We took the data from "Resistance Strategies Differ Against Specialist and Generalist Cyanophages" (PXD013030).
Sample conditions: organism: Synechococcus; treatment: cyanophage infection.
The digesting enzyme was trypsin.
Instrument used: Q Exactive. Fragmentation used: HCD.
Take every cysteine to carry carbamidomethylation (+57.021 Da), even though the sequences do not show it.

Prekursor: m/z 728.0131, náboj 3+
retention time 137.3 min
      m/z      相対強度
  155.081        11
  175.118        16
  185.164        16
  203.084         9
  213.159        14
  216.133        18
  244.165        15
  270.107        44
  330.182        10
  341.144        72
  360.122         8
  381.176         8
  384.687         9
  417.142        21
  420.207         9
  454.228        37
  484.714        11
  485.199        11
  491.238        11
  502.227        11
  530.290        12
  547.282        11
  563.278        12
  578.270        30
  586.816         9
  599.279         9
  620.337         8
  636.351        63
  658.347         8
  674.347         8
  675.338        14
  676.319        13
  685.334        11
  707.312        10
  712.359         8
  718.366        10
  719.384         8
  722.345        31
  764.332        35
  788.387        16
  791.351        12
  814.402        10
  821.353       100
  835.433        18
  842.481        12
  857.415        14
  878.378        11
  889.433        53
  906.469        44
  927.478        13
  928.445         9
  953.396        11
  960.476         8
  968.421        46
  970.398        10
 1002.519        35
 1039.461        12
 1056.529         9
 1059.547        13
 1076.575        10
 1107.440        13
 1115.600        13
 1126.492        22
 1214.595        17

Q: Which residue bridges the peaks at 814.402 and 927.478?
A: Between the peaks lies a gap of 113.076, matching leucine or isoleucine (L/I), for which the residue mass is 113.084.

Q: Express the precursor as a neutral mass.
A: The m/z less the proton mass (1.00728), all multiplied by 3, is 2181.017 Da.

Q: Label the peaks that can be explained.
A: 175.118 y1, 491.238 y4, 578.270 y5, 707.312 y6, 764.332 y7, 821.353 y8, 968.421 y9, 484.714 y9++, 1039.461 y10, 1126.492 y11, 216.133 b2, 814.402 b8, 927.478 b9, 1056.529 b10, 1214.595 b12, 563.278 b11-H2O++, 599.279 internal PSTQAN

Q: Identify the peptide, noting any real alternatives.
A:
1. SKPSTQANLESAFGGESMANR (confidence 99%)